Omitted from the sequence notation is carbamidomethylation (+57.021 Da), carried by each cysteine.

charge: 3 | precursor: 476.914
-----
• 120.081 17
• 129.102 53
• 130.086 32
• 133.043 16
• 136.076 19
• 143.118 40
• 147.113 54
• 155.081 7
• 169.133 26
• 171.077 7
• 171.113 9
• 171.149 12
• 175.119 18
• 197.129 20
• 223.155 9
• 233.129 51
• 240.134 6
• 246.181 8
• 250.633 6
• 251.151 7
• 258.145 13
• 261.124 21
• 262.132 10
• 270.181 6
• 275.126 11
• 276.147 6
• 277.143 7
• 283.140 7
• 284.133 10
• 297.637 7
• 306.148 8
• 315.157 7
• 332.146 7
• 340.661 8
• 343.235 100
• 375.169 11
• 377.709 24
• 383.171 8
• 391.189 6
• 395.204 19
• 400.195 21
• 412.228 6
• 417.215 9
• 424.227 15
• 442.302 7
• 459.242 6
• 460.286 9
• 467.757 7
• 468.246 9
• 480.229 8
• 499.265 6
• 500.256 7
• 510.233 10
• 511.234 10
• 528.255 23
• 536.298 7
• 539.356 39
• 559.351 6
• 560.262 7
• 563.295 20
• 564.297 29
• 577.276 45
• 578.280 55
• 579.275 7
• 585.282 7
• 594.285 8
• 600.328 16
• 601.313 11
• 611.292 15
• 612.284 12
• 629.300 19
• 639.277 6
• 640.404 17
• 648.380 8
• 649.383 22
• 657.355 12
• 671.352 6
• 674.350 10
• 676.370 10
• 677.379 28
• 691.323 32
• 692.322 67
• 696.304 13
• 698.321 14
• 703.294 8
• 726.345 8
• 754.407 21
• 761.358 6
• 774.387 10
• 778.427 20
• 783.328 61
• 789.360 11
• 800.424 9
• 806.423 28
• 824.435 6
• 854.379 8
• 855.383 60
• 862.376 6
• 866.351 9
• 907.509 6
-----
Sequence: QRDQTCTPVPVK
Posterior probability: 99%
Alternatives: none close
Mods: only the fixed ones | Calculated mass: 1427.7191 Da | Explained intensity: 26% | Protein match: Dihydropyrimidinase (Dpys, Q9EQF5) | Protein's organism: Mus musculus | Order not fixed by the main ion series: Q1-D3
Fragment annotation: y1 147.11 | y2 246.18 | y3 343.24 | y4 442.30 | y5 539.36 | y5^2 270.18 | y6 640.40 | b3 400.20 | b4 528.26 | b5 629.30 | b5^2 315.16 | y1-H2O 129.10 | y1-NH3 130.09 | b3-NH3 383.17 | b5-H2O 611.29 | b5-H2O^2 306.15 | a4 500.26 | immonium C(cam) 133.04

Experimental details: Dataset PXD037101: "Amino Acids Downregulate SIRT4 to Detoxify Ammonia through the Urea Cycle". Taxonomy: Mus musculus. The study asks how amino acids regulate ammonia removal and shows that SIRT4 removes lysine carbamylation from ornithine transcarbamylase (OTC K307) to inactivate it. These two runs are carbamyl-lysine-enriched peptide analyses of mouse liver, used to screen for carbamylated proteins. Sample conditions: material: liver; extract: carbamyl-lysine peptide immunoenrichment. Digest: trypsin. Fragmentation: HCD; instrument: Orbitrap Fusion Lumos.